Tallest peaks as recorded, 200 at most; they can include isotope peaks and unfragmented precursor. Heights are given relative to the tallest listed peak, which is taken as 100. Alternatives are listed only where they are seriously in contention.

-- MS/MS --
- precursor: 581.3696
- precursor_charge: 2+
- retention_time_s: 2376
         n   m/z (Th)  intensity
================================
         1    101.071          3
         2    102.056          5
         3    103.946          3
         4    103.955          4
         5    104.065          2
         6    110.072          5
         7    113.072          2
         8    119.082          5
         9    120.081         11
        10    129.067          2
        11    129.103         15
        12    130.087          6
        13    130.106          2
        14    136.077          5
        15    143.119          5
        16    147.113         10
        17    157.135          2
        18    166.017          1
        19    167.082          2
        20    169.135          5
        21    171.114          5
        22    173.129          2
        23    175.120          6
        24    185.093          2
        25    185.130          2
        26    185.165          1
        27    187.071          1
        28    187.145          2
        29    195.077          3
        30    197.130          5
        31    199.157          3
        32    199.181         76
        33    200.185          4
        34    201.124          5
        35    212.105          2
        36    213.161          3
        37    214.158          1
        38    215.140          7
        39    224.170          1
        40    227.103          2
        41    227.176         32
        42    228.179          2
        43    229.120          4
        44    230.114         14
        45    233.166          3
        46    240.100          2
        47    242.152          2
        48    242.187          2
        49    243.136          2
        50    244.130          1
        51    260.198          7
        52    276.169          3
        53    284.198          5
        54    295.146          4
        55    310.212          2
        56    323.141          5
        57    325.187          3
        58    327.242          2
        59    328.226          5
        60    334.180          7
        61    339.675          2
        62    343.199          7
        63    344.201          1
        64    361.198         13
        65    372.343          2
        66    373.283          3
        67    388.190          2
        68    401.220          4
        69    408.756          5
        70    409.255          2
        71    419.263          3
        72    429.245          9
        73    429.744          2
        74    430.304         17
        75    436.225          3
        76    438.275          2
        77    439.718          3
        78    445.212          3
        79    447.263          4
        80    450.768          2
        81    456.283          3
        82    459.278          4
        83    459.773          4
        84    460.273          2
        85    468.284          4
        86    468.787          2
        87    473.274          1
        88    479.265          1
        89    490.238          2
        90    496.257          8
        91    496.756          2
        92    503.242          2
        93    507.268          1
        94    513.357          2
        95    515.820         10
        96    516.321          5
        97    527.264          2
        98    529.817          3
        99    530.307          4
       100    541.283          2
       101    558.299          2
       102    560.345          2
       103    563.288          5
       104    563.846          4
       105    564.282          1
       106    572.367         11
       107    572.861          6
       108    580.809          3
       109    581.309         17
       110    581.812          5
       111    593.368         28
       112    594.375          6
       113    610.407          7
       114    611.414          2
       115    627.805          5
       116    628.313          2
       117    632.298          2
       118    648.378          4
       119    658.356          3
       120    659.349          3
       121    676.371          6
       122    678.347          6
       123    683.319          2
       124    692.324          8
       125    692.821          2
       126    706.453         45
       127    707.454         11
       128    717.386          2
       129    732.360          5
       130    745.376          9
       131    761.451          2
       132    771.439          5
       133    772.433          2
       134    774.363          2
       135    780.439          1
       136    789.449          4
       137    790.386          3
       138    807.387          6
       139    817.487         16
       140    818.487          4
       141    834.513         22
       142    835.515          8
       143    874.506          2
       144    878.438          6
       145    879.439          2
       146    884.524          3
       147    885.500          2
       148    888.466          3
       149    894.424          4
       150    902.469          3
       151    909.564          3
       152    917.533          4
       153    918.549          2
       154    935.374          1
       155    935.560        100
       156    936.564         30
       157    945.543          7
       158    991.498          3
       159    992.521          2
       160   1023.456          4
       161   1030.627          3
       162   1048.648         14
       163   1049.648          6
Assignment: LLTQLYGLLK, probability 99%
Modified residues: none
Elemental formula: C56H96N12O14
Monoisotopic mass: 1160.7169 Da
Matched intensity: 63%
Backbone bonds with an ion: 9 of 9
Source protein: PhoH-like protein (DVU_1881, Q72AV9)
Organism: Nitratidesulfovibrio vulgaris
Measured neutral mass: 1160.725 Da
Residues whose order the peaks leave open: none
Ions assigned: 147.113 is y1, 260.198 is y2, 373.283 is y3, 430.304 is y4, 593.368 is y5, 706.453 is y6, 834.513 is y7, 935.560 is y8, 468.284 is y8^2, 1048.648 is y9, 227.176 is b2, 328.226 is b3, 456.283 is b4, 789.449 is b7, 129.103 is y1-18, 130.087 is y1-17, 242.187 is y2-18, 817.487 is y7-17, 459.278 is y8-18^2, 459.773 is y8-17^2, 1030.627 is y9-18, 515.820 is y9-18^2, 310.212 is b3-18, 438.275 is b4-18, 771.439 is b7-18, 884.524 is b8-18, 199.181 is a2, 572.367 is precursor-18^2, 143.119 is internal GL-28, 171.114 is internal GL, 187.145 is internal LT-28, 197.130 is internal LT-18, 212.105 is internal TQ-18, 214.158 is internal QL-28, 215.140 is internal LT, 230.114 is internal TQ, 242.152 is internal QL, 284.198 is internal GLL, 325.187 is internal LTQ-18, 334.180 is internal LYG, 343.199 is internal LTQ, 447.263 is internal LYGL, 101.071 is imm(Q), 136.077 is imm(Y), 130.106 is y1-18 isotope, 200.185 is a2 isotope, 228.179 is b2 isotope, 344.201 is internal LTQ isotope, 460.273 is y8-17^2 isotope, 468.787 is y8^2 isotope, 516.321 is y9-18^2 isotope, 594.375 is y5 isotope, 707.454 is y6 isotope, 818.487 is y7-17 isotope, 835.515 is y7 isotope, 936.564 is y8 isotope, 1049.648 is y9 isotope

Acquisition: The study covers Nitratidesulfovibrio vulgaris str. Hildenborough and Methanococcus maripaludis S2. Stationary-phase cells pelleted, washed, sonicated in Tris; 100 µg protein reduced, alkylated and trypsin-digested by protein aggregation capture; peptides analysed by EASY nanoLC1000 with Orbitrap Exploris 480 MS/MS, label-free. Sample details: material: whole cells; medium: CCMA medium, anaerobic, 37 °C; time: stationary phase. Digested with trypsin. The spectra come from Orbitrap Exploris 480, and fragmentation was by HCD.